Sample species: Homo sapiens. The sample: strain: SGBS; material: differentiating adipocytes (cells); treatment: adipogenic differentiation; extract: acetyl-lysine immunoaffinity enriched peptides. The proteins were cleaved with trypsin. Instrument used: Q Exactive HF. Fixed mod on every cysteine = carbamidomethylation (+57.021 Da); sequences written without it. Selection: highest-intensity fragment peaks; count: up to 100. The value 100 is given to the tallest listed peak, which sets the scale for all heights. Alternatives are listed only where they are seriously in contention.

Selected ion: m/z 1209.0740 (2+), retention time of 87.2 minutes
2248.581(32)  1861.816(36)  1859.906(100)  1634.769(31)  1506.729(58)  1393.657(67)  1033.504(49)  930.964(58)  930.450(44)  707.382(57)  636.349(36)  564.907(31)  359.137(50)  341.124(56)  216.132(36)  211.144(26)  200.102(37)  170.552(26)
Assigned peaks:
636.349  y5
707.382  y6 +A
1033.504  y8 +YY
1393.657  y11 +CTV
1506.729  y12 +L
1634.769  y13 +Q
1859.906  y16 +PGA
930.450  y16^2
200.102  b2 +AQ
341.124  internal-PTC-H2O
359.137  internal-PTC
Sequence: AQPTCPGAQLCTVYYASLNFR
Confidence: 90%
Competing matches: none
Molecular formula: C106H161N29O32S2 | Theoretical neutral mass: 2416.1304 Da | Explained intensity: 71% | Cleavages seen: 8 of 20 | Source protein: Fatty acid synthase (FASN, P49327) | Protein positions: 1554-1574 | Organism: Homo sapiens | Residues whose order the peaks leave open: A1-Q2, P3-C5, P6-A8, C11-V13, S17-R21